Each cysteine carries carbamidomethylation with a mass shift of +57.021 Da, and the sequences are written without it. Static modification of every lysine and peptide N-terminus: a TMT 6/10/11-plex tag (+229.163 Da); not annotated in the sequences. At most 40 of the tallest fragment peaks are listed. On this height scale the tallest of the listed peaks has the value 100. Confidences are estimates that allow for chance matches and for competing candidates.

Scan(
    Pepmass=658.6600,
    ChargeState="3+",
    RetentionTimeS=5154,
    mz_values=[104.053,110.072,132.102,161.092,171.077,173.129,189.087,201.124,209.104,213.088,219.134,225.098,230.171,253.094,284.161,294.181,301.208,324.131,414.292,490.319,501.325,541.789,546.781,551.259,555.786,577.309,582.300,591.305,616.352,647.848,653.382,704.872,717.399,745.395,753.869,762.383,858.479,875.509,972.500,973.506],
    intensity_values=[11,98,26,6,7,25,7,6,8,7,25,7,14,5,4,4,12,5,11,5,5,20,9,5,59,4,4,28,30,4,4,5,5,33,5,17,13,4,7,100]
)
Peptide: AISDELDHALNDMTSI [90%]
Modifications: only the fixed ones
Formula: C80[13C]4H137N20[15N]O31S
Error: -1.7 ppm
Intensity explained: 87%
Backbone bonds with an ion: 14 of 15
Taxon: Mus musculus
Measured neutral mass: 1972.958 Da
Assigned peaks: immonium M at 104.053, immonium H at 110.072, y1 at 132.102, int. TS-CO at 161.092, int. TS-H2O at 171.077, int. TS at 189.087, y2-H2O at 201.124, int. HA at 209.104, y2 at 219.134, int. DH-CO at 225.098, intact tag at 230.171, int. DH at 253.094, b1 at 301.208, int. DHA at 324.131, b2 at 414.292, b3 at 501.325, b8-H2O²⁺ at 546.781, b8²⁺ at 555.786, b9-H2O²⁺ at 582.300, b9²⁺ at 591.305, b4 at 616.352, b10²⁺ at 647.848, b11²⁺ at 704.872, a5 at 717.399, b5 at 745.395, b12-NH3²⁺ at 753.869, b12²⁺ at 762.383, b6 at 858.479, b7 at 973.506

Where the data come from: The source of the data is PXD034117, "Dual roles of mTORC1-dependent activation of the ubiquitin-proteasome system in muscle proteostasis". Sample organism: Mus musculus. Sample details: material: skeletal muscle. Proteins were cut into peptides with trypsin. MS instrument: Q Exactive HF.